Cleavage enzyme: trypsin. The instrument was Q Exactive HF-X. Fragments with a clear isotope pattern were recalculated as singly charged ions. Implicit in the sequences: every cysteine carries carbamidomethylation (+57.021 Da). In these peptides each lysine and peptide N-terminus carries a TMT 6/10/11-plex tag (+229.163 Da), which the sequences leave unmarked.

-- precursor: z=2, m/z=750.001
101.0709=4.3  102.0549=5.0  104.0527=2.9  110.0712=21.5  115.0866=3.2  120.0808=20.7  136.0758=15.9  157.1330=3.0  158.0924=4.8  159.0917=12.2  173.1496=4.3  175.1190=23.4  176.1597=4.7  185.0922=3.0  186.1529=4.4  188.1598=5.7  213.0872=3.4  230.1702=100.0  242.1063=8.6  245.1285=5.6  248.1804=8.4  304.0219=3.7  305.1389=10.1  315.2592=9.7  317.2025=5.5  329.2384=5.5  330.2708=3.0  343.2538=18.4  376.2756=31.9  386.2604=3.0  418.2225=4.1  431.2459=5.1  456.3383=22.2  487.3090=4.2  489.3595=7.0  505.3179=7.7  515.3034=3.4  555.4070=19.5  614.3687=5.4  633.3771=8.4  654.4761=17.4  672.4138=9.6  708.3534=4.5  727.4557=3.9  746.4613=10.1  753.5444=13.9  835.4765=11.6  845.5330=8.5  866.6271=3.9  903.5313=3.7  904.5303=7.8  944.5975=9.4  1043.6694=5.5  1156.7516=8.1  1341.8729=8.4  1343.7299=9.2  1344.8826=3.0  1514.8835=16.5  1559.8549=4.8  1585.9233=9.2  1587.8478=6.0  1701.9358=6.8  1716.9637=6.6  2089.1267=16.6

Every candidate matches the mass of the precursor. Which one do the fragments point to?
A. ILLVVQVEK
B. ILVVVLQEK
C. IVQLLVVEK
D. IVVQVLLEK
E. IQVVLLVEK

The peptide is ILVVVLQEK (B). Matched b and y ions by option: 6 for A, 14 for B, 4 for C, 4 for D and 4 for E.

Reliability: high
Peak annotations:
- 101.0709: Imm-Q
- 102.0549: Imm-E
- 230.1702: cleaved tag
- 315.2592: a1
- 343.2538: b1
- 376.2756: y1
- 456.3383: b2
- 487.3090: y2-H2O
- 505.3179: y2
- 555.4070: b3
- 633.3771: y3
- 654.4761: b4
- 746.4613: y4
- 753.5444: b5
- 845.5330: y5
- 866.6271: b6
- 944.5975: y6
- 1043.6694: y7
- 1156.7516: y8